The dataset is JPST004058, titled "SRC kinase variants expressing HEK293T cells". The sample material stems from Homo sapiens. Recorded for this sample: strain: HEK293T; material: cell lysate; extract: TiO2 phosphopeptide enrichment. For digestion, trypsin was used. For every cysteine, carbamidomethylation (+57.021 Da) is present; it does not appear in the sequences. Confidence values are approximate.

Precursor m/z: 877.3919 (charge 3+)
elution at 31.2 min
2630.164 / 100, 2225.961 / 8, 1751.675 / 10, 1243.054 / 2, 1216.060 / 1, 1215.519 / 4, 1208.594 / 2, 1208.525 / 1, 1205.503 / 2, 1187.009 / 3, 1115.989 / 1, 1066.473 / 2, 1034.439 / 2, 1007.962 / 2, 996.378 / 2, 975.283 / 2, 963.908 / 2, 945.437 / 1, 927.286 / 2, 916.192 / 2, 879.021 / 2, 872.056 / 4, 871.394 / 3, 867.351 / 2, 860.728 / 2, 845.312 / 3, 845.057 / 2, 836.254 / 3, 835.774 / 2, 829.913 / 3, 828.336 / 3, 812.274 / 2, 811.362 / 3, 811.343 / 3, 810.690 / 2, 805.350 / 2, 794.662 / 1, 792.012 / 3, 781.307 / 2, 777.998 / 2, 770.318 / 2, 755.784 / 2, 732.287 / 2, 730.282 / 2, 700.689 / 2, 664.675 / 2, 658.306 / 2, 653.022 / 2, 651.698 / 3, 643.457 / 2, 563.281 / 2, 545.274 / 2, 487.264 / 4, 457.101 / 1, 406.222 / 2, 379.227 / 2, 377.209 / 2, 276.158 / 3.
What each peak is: 276.16 = y2, 730.28 = y5, 996.38 = y7, 1034.44 = y16^2, 2225.96 = y18, 1187.01 = y19^2, 1215.52 = y20^2, 563.28 = b6, 1007.96 = b18^2, 545.27 = b6-18, 2630.16 = p
Candidates:
- TVGFGTNNSEHITYLEHNPY(+79.97)EK: 0.90
Modifications: phosphorylation on Y20; Monoisotopic mass: 2629.1486 Da; Precursor error: +2.0 ppm; Share of listed intensity explained: 54%; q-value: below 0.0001; Protein match: Cell division cycle 5-like protein (CDC5L, Q99459); Protein positions: 602-623; Species: Homo sapiens